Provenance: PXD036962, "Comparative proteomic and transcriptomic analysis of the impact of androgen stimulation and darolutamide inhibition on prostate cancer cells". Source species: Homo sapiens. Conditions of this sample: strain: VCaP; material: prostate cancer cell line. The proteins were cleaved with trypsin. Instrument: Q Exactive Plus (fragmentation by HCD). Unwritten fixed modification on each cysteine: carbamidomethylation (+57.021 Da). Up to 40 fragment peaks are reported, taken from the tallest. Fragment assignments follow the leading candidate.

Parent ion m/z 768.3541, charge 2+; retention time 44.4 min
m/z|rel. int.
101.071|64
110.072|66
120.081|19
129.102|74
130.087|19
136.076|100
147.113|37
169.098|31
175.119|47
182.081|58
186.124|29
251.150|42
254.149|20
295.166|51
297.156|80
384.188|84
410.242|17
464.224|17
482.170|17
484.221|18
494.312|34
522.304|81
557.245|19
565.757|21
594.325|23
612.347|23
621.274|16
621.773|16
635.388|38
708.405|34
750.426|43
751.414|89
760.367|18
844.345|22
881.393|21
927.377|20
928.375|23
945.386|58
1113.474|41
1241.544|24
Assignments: 182.081 y1 +Y; 295.166 y2 +L; 482.170 b4; 844.345 b7 +PHQ; 945.386 b8 +T; 1113.474 b10 +PA; 557.245 b10++; 1241.544 b11 +Q; 621.274 b11++; 881.393 b8-CH4SO; 927.377 b8-H2O; 928.375 b8-NH3; 297.156 int(PAQ); 410.242 int(PAQL); 464.224 int(PHQT); 101.071 Imm-Q; 110.072 Imm-H; 136.076 Imm-Y; 621.773 b11++ isotope
Putative peptide: YGM[Oxidation]NPHQTPAQLY [99%]
Modifications: oxidation on M3; Precursor error: +4.0 ppm; Bond coverage: 6 of 12; Protein match: Bifunctional purine biosynthesis protein ATIC (ATIC, P31939); Location: 208-220; Species: Homo sapiens